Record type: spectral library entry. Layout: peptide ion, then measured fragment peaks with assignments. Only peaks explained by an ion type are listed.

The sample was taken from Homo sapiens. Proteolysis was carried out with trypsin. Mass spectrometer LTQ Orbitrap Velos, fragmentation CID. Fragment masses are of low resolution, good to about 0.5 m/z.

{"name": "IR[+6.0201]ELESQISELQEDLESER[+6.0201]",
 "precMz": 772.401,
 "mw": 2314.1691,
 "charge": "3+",
 "mzs": [883.4, 1011.4, 975.5, 862.5, 639.3, 884.4, 397.3, 1191.5, 526.2, 1012.4, 960.1, 587.4, 976.5, 839.0, 994.4, 647.4, 716.7, 488.5, 1192.6, 1124.6, 1068.2, 737.4, 596.4, 734.4, 886.6, 640.4, 1062.6, 863.6, 895.5, 1304.8],
 "intensities": [100, 77, 48, 48, 47, 45, 45, 42, 41, 37, 32, 29, 29, 25, 24, 24, 24, 22, 22, 20, 17, 17, 17, 15, 15, 15, 13, 12, 12, 12],
 "ann": ["y7", "y8", "b8", "b7", "y5", "y7 isotope", "y3", "b10", "y4", "y8 isotope", "b16++", "b10-H2O++", "b8 isotope", "b14++", "y8-NH3 or b17-H2O++", "b5", "b12++", "b8++", "b10 isotope", "y9", "b18++", "y6-NH3", "b10++", "b6", "b15-H2O++", "y5 isotope", "b9", "b7 isotope", "b15++", "b11"]}
Confidence: 99%